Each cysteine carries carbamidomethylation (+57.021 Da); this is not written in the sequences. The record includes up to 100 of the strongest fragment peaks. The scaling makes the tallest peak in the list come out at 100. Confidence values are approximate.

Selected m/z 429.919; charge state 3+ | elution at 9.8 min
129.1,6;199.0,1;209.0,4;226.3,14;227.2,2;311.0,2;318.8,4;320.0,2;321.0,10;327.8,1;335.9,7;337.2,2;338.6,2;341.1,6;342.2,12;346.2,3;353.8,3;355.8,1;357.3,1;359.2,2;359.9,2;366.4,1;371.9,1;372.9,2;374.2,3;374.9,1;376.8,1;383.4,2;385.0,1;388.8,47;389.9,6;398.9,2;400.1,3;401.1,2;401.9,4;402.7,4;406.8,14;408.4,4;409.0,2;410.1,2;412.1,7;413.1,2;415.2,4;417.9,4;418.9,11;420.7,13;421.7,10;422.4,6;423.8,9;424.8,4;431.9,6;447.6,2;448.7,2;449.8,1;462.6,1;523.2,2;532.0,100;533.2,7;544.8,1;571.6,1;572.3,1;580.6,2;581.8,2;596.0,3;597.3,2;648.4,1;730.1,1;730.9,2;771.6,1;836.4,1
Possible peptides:
1. PKPEAPAQKPPK [very strong, 99%]
Elemental formula: C59H98N16O16
Calculated mass: 1286.7347 Da
Bonds covered: 6 of 11
Order taken from the database: P3-E4, P6-A7, Q8-K9, P10-K12
Identified fragments: 129.1 (y1-H2O); 341.1 (y3); 346.2 (b7^2); 383.4 (y7^2); 418.9 (y8^2); 532.0 (y10^2); 596.0 (y11^2); 597.3 (y5)

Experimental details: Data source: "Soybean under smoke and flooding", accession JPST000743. Conditions of this sample: organism: Glycine max. Digestion enzyme: trypsin. Instrument used: LTQ Orbitrap. Fragment tolerance: 0.5 m/z.